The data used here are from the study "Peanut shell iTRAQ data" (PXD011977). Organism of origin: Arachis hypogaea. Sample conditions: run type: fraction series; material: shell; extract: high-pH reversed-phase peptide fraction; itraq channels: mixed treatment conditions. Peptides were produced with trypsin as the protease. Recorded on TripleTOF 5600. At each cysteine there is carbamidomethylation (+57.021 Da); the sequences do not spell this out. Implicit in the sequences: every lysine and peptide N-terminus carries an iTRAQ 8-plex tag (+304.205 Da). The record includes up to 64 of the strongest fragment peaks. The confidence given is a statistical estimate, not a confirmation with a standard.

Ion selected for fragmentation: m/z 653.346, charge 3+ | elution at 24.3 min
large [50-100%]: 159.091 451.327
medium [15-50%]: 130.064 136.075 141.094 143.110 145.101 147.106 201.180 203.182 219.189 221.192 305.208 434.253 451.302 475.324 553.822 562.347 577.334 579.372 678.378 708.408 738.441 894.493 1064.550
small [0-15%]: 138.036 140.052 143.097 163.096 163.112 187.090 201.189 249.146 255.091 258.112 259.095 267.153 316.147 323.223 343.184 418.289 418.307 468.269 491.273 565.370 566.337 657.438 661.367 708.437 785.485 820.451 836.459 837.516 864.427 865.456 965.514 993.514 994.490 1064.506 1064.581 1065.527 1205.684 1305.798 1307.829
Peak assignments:
451.33 → y1 +K
579.37 → y2 +Q
708.41 → y3 +E
894.49 → y4 +W
577.33 → b3 +TGN
678.38 → b4 +T
993.51 → b6 +WE
1064.55 → b7 +A
562.35 → y2-NH3
965.51 → a6
159.09 → imm. W
Assignment: TGNTWEAWEQK
Probability: 99%
Runners-up: n/a
Modified residues: only the fixed ones
Molecular formula: C74[13C]14H132N22[15N]2O26
Calculated monoisotopic mass: 1957.0155 Da
Backbone bonds with an ion: 7 of 10
Measured neutral mass: 1957.016 Da